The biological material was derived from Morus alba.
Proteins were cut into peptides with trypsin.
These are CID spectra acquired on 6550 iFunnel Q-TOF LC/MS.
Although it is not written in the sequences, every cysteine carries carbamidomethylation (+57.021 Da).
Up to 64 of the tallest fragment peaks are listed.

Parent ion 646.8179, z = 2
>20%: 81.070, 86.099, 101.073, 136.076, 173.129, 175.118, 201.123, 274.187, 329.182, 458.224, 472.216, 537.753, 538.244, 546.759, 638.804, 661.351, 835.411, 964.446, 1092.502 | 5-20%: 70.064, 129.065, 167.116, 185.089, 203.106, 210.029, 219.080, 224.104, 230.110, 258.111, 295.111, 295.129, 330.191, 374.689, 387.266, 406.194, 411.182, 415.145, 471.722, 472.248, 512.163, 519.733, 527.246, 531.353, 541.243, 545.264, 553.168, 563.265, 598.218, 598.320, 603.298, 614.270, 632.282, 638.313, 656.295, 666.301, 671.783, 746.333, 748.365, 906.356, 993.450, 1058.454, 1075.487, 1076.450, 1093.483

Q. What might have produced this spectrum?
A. SIQESSNCIVR - high

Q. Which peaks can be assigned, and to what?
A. 86.099 -> immonium L/I, 173.129 -> a2, 175.118 -> y1, 201.123 -> b2, 258.111 -> internal-QE, 274.187 -> y2, 329.182 -> b3, 374.689 -> y6++, 387.266 -> y3, 458.224 -> b4, 527.246 -> b5-H2O, 537.753 -> y9-H2O++, 538.244 -> y9-NH3++, 545.264 -> b5, 546.759 -> y9++, 603.298 -> y10++, 614.270 -> b6-H2O, 632.282 -> b6, 638.313 -> precursor-NH3++, 661.351 -> y5, 746.333 -> b7, 748.365 -> y6, 835.411 -> y7, 906.356 -> b8, 964.446 -> y8, 1075.487 -> y9-NH3, 1092.502 -> y9

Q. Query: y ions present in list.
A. y1, y2, y3, y5, y6, y7, y8, y9 and y10.